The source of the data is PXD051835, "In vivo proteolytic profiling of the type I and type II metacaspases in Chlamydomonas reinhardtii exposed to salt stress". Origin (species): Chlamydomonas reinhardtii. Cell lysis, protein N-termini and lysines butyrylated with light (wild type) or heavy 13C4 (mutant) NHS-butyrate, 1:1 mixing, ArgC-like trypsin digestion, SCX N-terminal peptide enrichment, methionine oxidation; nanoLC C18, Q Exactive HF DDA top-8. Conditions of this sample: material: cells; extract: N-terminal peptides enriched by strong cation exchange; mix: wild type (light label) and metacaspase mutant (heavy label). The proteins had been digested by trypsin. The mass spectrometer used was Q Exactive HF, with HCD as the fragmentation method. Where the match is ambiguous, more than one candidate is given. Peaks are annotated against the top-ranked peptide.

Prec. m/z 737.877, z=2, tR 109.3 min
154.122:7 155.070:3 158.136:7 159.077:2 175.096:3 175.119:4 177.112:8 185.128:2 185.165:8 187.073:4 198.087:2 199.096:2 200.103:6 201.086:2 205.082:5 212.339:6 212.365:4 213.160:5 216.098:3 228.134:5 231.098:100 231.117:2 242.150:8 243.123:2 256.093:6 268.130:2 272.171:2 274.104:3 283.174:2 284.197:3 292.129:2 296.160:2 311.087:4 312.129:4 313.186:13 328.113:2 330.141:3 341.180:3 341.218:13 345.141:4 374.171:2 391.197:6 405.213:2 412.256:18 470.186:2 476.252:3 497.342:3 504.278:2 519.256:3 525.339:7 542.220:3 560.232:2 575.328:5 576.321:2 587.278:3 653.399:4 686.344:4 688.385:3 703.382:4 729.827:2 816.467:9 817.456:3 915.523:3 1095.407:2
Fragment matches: 185.128 int(AI), 185.165 a2, 198.087 int(QS-18), 200.103 int(QA), 213.160 b2, 216.098 int(QS), 228.134 int(VQ), 231.098 y2, 242.150 int(LQ), 292.129 int(QY), 312.129 int(QSN-18), 313.186 int(LQA), 328.113 y3-17, 330.141 int(QSN), 341.218 b3, 345.141 y3, 391.197 int(QYV), 405.213 int(IQY), 412.256 b4, 476.252 int(AIQY), 497.342 a5, 504.278 int(IQYV), 519.256 int(QYVQ), 525.339 b5, 542.220 y5-18, 560.232 y5, 653.399 b6, 816.467 b7, 915.523 b8
Rank 1: VLQAIQYVQSNPD, probability 0.99
Mods: none
Elemental formula: C65H103N17O22
Theoretical neutral mass: 1473.7464 Da
Explained intensity: 67%
Bonds covered: 9 of 12
Precursor neutral mass: 1473.739 Da
Peptide ends: one end was not made by the enzyme
Residues whose order the peaks leave open: V1-L2, Q9-S10, P12-D13